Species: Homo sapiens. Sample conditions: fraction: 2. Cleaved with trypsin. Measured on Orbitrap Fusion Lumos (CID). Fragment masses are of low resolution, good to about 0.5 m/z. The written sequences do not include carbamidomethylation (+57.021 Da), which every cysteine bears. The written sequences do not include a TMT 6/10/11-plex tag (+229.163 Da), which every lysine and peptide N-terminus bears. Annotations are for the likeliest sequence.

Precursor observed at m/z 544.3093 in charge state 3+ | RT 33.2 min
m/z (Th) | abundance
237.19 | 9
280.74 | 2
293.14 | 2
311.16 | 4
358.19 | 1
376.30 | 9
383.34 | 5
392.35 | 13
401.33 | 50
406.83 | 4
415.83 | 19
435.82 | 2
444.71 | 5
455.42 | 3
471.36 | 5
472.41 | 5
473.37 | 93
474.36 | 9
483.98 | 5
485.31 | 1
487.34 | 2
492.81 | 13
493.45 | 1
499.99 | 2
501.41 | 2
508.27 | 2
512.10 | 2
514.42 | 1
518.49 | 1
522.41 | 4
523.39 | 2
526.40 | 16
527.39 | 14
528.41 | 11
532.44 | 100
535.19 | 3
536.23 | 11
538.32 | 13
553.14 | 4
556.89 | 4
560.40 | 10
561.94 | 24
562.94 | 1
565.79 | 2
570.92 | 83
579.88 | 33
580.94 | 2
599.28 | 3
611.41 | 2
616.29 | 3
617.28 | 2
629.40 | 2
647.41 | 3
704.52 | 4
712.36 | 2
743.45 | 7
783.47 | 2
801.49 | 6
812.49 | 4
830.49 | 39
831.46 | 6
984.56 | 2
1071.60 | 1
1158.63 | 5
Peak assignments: y1 +K = 376.30, y2 +P = 473.37, y2++ = 237.19, y3 +S = 560.40, y4 +S = 647.41, y5 +G = 704.52, y6 +P = 801.49, y6++ = 401.33, y7++ +S = 444.71, b2 +QI = 471.36, b5 +ASN = 743.45, b6 +S = 830.49, b6++ = 415.83, b10 = 1158.63, b10++ = 579.88, y6-H2O++ = 392.35, b6-H2O = 812.49, b6-H2O++ = 406.83, b8-H2O++ = 483.98, b10-H2O++ = 570.92, b8++ or y8-H2O++ = 492.81, b9++ or y9-H2O++ = 536.23, prec-H2O+++ = 538.32, y2 iso1 = 474.36, b6 iso1 = 831.46
Candidates: {"QIASNSPGSSPK": "99%"}
Precursor mass error: -1.9 ppm
Matched intensity: 65%
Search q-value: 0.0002
Species: Homo sapiens
Stretches of unproven order: Q1-I2, A3-N5